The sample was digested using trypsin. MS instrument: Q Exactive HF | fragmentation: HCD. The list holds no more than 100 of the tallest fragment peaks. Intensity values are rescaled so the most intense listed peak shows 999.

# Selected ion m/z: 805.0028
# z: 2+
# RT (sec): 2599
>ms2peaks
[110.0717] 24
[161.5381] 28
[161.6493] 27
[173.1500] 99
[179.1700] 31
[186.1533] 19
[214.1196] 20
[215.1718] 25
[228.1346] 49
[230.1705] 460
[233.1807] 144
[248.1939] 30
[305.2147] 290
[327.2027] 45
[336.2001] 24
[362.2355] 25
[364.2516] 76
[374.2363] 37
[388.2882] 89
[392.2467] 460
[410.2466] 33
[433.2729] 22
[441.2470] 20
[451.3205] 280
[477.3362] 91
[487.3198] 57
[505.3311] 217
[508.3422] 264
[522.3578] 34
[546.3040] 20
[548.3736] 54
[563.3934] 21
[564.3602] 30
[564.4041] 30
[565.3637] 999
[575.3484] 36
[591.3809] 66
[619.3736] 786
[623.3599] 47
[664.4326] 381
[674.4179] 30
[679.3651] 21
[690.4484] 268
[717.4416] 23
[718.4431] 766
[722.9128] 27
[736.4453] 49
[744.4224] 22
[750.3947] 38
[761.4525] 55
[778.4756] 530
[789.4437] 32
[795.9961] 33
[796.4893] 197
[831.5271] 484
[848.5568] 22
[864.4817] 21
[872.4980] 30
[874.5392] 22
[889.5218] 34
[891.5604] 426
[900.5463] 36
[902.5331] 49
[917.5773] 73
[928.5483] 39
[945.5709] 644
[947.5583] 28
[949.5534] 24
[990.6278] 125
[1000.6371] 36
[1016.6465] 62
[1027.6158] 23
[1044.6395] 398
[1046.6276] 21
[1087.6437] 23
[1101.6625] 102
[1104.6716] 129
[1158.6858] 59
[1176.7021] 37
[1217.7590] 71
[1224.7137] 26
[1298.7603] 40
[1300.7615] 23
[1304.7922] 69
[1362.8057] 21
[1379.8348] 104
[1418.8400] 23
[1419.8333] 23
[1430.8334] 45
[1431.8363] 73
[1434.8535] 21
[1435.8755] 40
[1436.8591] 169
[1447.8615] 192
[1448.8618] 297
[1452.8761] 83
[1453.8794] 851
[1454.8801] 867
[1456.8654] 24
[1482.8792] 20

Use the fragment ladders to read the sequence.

In neutral form, the 2+ precursor at m/z 805.0028 has a mass of 1607.991 Da.

y series, read from the C-terminus, beginning at water plus a proton (19.018):
y1 451.3205: +432.3027 = K(+304.21)
y2 508.3422: +57.0217 = G
y3 565.3637: +57.0215 = G
y4 664.4326: +99.0689 = V
y5 778.4756: +114.0430 = N
y6 891.5604: +113.0848 = L/I
y7 990.6278: +99.0674 = V
y8 1104.6716: +114.0438 = N
y9 1217.7590: +113.0874 = L/I
Intact peptide (MH+) less the final y ion: 391.24 = S with the terminal +304.21

b series, read from the N-terminus, starting from a proton (1.007):
b1 392.2467: +391.2394 = S with the terminal +304.21
b2 505.3311: +113.0844 = L/I
b3 619.3736: +114.0425 = N
b4 718.4431: +99.0695 = V
b5 831.5271: +113.0840 = L/I
b6 945.5709: +114.0438 = N
b7 1044.6395: +99.0686 = V
b8 1101.6625: +57.0230 = G
b9 1158.6858: +57.0233 = G
MH+ - H2O - last b ion: 432.30 = K(+304.21)

The spectrum matches (tmtpro)-SLNVLNVGGK(tmtpro), whose calculated mass is 1607.986 Da. The mass differences alone cannot distinguish L from I.

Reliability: 0.99
Fragment assignments:
- 214.1196: int NV
- 228.1346: int LN
- 305.2147: whole tag
- 327.2027: int LNV
- 364.2516: a1
- 392.2467: b1
- 441.2470: int NVLN
- 451.3205: y1
- 477.3362: a2
- 487.3198: b2-18
- 505.3311: b2
- 508.3422: y2
- 565.3637: y3
- 591.3809: a3
- 619.3736: b3
- 664.4326: y4
- 690.4484: a4
- 718.4431: b4
- 761.4525: y5-17
- 778.4756: y5
- 795.9961: precursor-18^2
- 796.4893: precursor-17^2
- 831.5271: b5
- 874.5392: y6-17
- 891.5604: y6
- 917.5773: a6
- 928.5483: b6-17
- 945.5709: b6
- 990.6278: y7
- 1016.6465: a7
- 1027.6158: b7-17
- 1044.6395: b7
- 1087.6437: y8-17
- 1101.6625: b8
- 1104.6716: y8
- 1158.6858: b9
- 1217.7590: y9